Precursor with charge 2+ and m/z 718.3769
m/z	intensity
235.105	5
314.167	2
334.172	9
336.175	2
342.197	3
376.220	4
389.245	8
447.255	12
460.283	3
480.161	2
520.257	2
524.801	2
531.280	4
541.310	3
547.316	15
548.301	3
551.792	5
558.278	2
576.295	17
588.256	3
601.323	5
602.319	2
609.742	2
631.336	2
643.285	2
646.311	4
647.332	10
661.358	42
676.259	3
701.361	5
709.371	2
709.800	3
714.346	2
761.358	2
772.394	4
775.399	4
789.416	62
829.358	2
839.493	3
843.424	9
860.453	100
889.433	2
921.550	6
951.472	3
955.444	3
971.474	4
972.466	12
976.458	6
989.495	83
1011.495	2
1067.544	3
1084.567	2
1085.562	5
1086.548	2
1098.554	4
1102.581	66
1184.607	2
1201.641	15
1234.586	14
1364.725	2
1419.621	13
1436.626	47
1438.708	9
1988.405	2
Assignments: y3 +LTR 389.245, y4 +A 460.283, y5 +S 547.316, y6 +N 661.358, y7 +Q 789.416, y8 +A 860.453, y9 +E 989.495, y10 +L 1102.581, y10^2+ 551.792, y11 +V 1201.641, y11^2+ 601.323, y12 +Y 1364.725, b2 +AY 235.105, b3 +V 334.172, b4 +L 447.255, b5 +E 576.295, b6 +A 647.332, b7 +Q 775.399, b8 +N 889.433, b9 +S 976.458, y7-17 772.394, y8-17 843.424, y9-18 971.474, y9-17 972.466, y10-18 1084.567, y10-17 1085.562, y11-17 1184.607, b5-18 558.278, a5 548.301, parent-18^2+ 709.371, int(LEA) 314.167, int(VLE) 342.197, int(YVL) 376.220
Best candidate: AYVLEAQNSALTR - 99%
Share of listed intensity explained: 77%
From protein: 6-phosphogluconolactonase (PDIGIT_LOCUS8938, A0A9W4UJJ0)
Species: Periconia digitata
Neutral mass: 1434.739 Da
Stretches of unproven order: L11-R13

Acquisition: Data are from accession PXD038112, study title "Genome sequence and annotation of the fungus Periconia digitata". Sampled organism(s): Periconia digitata. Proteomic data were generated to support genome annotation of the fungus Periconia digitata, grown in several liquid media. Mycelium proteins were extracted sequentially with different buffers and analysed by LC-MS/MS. Experimental condition: strain: Y3 (CNCM I-4278); material: mycelium. Protein cleavage by trypsin. Acquisition was done on timsTOF Pro.